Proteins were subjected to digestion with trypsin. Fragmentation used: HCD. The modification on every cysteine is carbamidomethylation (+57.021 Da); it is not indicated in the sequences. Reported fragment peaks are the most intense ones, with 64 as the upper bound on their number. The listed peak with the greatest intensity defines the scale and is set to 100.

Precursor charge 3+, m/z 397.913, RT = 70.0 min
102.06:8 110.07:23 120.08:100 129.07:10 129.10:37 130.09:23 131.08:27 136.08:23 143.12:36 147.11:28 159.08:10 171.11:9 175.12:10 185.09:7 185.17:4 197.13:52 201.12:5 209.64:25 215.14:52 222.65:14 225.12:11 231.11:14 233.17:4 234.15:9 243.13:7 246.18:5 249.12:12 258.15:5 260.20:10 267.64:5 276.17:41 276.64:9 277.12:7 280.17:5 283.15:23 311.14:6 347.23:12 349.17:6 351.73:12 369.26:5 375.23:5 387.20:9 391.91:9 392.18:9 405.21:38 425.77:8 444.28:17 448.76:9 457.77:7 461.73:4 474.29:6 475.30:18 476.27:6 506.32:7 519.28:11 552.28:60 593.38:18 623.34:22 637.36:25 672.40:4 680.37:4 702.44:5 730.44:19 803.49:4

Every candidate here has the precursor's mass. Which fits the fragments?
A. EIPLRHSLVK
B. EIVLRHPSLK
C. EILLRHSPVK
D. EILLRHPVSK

B fits best. How many b and y ions match? 4 for A, 8 for B, 4 for C and 4 for D.

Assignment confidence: secure
What each peak is:
- 102.06: a1
- 110.07: immonium H
- 129.10: y1-H2O
- 130.09: y1-NH3
- 147.11: y1
- 215.14: a2
- 222.65: y4^2+
- 225.12: b2-H2O
- 243.13: b2
- 260.20: y2
- 347.23: y3
- 369.26: internal VLR
- 391.91: precursor-H2O^3+
- 425.77: y7^2+
- 444.28: y4
- 457.77: b8-H2O^2+
- 475.30: y8^2+
- 506.32: internal VLRH
- 593.38: b5-H2O
- 730.44: b6-H2O